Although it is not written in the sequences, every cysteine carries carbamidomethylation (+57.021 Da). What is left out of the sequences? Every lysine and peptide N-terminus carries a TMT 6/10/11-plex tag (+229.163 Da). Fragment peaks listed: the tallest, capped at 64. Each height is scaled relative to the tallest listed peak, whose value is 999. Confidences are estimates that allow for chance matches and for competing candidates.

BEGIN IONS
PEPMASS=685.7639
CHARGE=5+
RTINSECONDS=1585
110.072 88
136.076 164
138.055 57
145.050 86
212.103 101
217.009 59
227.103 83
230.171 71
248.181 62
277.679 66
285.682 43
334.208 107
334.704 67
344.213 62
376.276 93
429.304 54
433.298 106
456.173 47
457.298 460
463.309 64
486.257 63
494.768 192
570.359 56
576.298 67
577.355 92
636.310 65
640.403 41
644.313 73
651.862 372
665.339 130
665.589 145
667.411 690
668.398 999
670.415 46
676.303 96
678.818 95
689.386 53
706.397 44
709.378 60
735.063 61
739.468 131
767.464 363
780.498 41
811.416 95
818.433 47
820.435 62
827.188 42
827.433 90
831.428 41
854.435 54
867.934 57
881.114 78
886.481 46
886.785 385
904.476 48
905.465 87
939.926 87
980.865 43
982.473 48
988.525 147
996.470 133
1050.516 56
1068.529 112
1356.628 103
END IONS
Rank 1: NIPNVPENDANKNEDPSSNHLPHGK [high]
PTMs: only the fixed ones; Formula: C138[13C]12H237N40[15N]3O48; Backbone bonds with an ion: 14 of 24; Residues the ladder does not order: P3-N4, N8-D9, A10-E14, P16-H20
Labelled peaks: 376.276 -> y1, 433.298 -> y2, 570.359 -> y3, 285.682 -> y3++, 667.411 -> y4, 334.208 -> y4++, 780.498 -> y5, 651.862 -> y10++, 709.378 -> y11++, 735.063 -> y16+++, 811.416 -> y18+++, 854.435 -> y19+++, 886.785 -> y20+++, 344.213 -> b1, 457.298 -> b2, 668.398 -> b4, 767.464 -> b5, 429.304 -> a2, 640.403 -> a4, 739.468 -> a5, 212.103 -> int PN, 227.103 -> int PE, 456.173 -> int PEND, 636.310 -> int PSSNHL, 110.072 -> immonium H, 230.171 -> cleaved tag

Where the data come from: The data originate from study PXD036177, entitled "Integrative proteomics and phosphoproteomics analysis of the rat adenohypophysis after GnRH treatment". Species of origin: Rattus norvegicus. Sample conditions: material: adenohypophysis; multiplexed conditions: negative control and GnRH (gonadorelin) treated. Enzyme used for proteolysis: trypsin. The peptide ions were fragmented by HCD; the mass spectrometer was Q Exactive HF.